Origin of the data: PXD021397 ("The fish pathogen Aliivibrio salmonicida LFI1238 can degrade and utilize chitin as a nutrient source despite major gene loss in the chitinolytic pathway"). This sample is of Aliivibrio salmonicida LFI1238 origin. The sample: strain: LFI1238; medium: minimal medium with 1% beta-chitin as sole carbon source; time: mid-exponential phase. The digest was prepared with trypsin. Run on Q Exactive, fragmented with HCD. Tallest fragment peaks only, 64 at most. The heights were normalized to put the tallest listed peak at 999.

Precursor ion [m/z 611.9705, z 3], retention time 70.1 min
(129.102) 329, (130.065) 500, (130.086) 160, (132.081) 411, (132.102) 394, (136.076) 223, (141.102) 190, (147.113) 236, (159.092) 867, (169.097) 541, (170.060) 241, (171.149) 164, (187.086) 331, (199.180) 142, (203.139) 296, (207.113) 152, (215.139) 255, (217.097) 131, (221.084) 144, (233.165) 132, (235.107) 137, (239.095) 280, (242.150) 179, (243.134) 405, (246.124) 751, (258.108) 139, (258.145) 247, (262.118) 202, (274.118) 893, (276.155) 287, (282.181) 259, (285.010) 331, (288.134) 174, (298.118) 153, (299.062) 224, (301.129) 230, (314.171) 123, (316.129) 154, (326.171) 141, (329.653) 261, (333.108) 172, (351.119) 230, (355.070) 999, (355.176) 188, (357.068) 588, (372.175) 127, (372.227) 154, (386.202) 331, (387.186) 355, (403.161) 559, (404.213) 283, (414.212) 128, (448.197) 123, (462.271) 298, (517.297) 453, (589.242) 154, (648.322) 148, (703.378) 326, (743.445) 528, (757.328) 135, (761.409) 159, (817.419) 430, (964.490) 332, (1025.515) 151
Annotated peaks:
147.113  y1 +K
276.155  y2 +E
404.213  y3 +Q
517.297  y4 +L
703.378  y5 +W
817.419  y6 +N
964.490  y7 +F
274.118  b2 +SW
403.161  b3 +E
589.242  b4 +W
757.328  b6 +PA
129.102  y1-H2O
130.086  y1-NH3
258.145  y2-H2O
386.202  y3-H2O
387.186  y3-NH3
246.124  a2
282.181  PAI internal
355.176  WPA internal
414.212  NWL internal
448.197  FNW internal
159.092  imm(W)
Call: SWEWPAIFNWLQEK
Estimated probability: 99%
Close rivals: none found
PTMs: none
Calculated mass: 1832.8886 Da
Error: +0.6 ppm
Matched intensity: 42%
From protein: Phosphoribosylformylglycinamidine cyclo-ligase (purM, B6EJU3)
Residues whose order the peaks leave open: S1-W2, P5-A6